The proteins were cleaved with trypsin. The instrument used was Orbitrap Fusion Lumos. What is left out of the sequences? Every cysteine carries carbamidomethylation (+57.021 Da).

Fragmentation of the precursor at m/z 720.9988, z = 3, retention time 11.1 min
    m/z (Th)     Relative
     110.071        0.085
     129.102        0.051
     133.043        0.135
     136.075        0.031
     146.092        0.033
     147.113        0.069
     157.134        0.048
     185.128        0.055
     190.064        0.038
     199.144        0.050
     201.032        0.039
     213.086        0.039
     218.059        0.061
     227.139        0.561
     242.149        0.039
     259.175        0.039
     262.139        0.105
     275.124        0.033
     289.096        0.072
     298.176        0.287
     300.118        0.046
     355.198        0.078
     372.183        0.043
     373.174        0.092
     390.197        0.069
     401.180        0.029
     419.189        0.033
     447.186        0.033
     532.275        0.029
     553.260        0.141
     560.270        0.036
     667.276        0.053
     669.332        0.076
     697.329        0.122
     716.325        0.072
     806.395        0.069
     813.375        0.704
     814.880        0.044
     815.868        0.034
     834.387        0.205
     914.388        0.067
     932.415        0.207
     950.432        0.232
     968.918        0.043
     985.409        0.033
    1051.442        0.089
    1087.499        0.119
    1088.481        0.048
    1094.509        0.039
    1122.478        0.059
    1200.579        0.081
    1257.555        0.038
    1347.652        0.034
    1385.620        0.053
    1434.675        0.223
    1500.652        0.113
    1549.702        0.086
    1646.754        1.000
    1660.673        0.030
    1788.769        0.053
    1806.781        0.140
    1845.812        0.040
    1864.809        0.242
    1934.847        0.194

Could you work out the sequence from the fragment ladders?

The precursor ion at m/z 720.9988 carries charge 3+, so its neutral mass is 2159.975 Da.

Beginning at water plus a proton (19.018), read the y ions from the C-terminus:
y1 147.113: +128.095 = K
y2 262.139: +115.026 = D
y3 390.197: +128.058 = Q
y4 553.260: +163.063 = Y
y5 716.325: +163.065 = Y
y6 813.375: +97.050 = P
y7 950.432: +137.057 = H
y8 1087.499: +137.067 = H
y9 1200.579: +113.080 = L/I
y10 1347.652: +147.073 = F
y11 1434.675: +87.023 = S
y12 1549.702: +115.027 = D
y13 1646.754: +97.052 = P
y14 1806.781: +160.027 = C(+57.02)
y 1934.847: +128.066 = a gap, perhaps Q, or A + G
Taking the last y ion from MH+ leaves 226.13 = residues left unassigned

In the b series, reading runs from the N-terminus and begins at a proton (1.007):
b 227.139: +226.132 = residues left unassigned
b 298.176: +71.037 = A
b 355.198: +57.022 = G

Reading, N- to C-terminus: <gap 226.132>AGCPDSFLHHPYYQDK (unresolved stretches are given as masses). L is written for L/I.

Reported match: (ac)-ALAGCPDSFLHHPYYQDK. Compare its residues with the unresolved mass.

(ac)-AL accounts for the 226.132 gap (calc. 226.132).
Peptide mass: 2159.973 Da (calculated).

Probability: 99%
Ions assigned: {"110.071": "immonium H", "129.102": "y1-H2O", "133.043": "immonium C(cam)", "136.075": "immonium Y", "147.113": "y1", "157.134": "internal-LA-CO", "185.128": "internal-LA", "190.064": "internal-GC-CO", "199.144": "a2", "213.086": "internal-PD", "218.059": "internal-GC", "227.139": "b2", "242.149": "internal-LAG", "262.139": "y2", "275.124": "internal-HH", "289.096": "internal-AGC", "298.176": "b3", "300.118": "internal-PDS", "355.198": "b4", "372.183": "y3-H2O", "373.174": "y3-NH3", "390.197": "y3", "447.186": "internal-PDSF", "553.260": "y4", "560.270": "internal-PDSFL", "667.276": "internal-PYYQD", "697.329": "internal-PDSFLH", "716.325": "y5", "813.375": "y6", "814.880": "y13-H2O^2", "932.415": "y15^2", "950.432": "y7", "1087.499": "y8", "1200.579": "y9", "1347.652": "y10", "1434.675": "y11", "1549.702": "y12", "1646.754": "y13", "1788.769": "y14-H2O", "1806.781": "y14", "1845.812": "y15-H2O", "1934.847": "y16"}